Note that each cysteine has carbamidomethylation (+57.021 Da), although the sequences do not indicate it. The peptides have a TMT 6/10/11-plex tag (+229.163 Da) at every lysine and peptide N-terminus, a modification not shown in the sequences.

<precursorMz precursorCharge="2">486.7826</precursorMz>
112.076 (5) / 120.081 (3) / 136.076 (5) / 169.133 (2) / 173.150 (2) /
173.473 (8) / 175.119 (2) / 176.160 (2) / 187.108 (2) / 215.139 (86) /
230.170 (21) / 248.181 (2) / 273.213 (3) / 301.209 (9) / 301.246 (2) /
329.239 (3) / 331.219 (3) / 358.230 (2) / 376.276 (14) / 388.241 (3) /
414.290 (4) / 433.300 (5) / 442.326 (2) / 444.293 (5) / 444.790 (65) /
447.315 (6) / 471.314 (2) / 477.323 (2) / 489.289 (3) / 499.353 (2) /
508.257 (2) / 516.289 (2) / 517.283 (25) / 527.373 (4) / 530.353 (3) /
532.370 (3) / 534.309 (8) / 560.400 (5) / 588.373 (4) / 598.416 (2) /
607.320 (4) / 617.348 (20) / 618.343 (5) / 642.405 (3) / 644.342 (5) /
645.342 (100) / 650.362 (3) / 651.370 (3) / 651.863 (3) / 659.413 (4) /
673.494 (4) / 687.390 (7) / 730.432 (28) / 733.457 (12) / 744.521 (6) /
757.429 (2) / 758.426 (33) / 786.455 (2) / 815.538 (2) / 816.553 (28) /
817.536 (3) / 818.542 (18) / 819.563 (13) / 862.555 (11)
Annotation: y2 +PV (215.139), b1 +T (331.219), b2 +G (388.241), b3 +E (517.283), b4 +Q (645.342), b5 +I (758.426), a3 (489.289), a4 (617.348), a5 (730.432), tag ion (230.170)
Candidate sequences:
* TGEQIPV (prob. 80%)
Observed mass: 971.551 Da

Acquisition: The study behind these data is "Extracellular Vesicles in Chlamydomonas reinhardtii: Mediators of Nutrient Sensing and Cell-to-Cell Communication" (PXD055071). The sample comes from Chlamydomonas reinhardtii. The study examines extracellular vesicles released by the green microalga Chlamydomonas reinhardtii at different growth stages and under nitrogen depletion. EV proteomes were compared across logarithmic growth, nitrogen depletion and plateau (stationary) stage cultures, each in triplicate. The protease used was trypsin. Note that the data were acquired on Orbitrap Fusion with HCD fragmentation.